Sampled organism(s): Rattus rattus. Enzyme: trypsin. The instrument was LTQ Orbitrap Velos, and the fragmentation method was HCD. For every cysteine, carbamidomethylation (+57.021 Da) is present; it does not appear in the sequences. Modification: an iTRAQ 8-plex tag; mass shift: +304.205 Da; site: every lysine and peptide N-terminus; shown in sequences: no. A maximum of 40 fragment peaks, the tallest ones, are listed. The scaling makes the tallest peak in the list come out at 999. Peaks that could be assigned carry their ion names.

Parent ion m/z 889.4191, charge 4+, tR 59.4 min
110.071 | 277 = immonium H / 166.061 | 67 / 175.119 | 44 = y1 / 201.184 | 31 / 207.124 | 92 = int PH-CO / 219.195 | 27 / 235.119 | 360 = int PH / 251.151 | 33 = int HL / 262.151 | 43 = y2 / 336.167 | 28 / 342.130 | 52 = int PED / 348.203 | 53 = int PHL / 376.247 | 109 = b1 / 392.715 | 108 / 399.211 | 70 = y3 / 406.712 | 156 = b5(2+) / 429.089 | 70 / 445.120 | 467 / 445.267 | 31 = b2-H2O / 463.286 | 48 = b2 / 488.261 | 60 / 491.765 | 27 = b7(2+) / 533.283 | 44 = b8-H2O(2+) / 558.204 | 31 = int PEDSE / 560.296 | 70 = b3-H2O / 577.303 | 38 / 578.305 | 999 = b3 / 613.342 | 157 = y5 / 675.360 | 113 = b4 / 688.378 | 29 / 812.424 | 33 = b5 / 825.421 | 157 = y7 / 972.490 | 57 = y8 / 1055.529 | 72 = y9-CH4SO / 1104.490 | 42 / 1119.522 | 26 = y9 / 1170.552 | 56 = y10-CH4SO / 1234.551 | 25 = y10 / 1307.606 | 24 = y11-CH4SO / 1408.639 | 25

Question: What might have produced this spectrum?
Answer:
1) ASDPHLGTLSPEDSELETHDM[Oxidation]FPDTIHSR	99%

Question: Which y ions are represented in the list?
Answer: y1, y2, y3, y5, y7, y8, y9 and y10.

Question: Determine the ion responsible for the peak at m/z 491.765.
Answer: m/z 491.765 is due to b7(2+), that is, the first 7 residues (ASDPHLG), charge 2+.